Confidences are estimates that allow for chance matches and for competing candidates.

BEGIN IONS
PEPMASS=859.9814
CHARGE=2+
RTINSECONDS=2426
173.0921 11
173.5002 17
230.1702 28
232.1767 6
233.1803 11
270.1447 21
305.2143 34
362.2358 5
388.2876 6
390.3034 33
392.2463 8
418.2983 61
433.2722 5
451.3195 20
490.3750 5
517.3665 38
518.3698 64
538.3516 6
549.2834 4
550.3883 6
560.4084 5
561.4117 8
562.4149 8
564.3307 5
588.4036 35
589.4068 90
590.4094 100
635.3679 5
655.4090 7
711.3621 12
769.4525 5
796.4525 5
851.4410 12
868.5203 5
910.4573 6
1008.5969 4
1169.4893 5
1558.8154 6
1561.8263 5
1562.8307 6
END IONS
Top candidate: [+304.2071]-STAATDVNGFK[+304.2071]
Confidence: 90%
Elemental formula: C63[13C]14H125N15[15N]4O24
Precursor error: -0.8 ppm
Share of listed intensity explained: 14%
Neutral mass: 1717.948 Da
Fragment ions: cleaved tag at 305.2143; b1 at 392.2463; y1 at 451.3195; b3 at 564.3307; b4 at 635.3679; y3 at 655.4090; y4 at 769.4525; b6 at 851.4410; y5 at 868.5203

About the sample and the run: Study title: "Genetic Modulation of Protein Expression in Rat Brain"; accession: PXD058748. The sample was obtained from Rattus norvegicus. Recorded for this sample: material: whole brain. Proteolysis was carried out with trypsin. Instrument and fragmentation method: Orbitrap Fusion, HCD.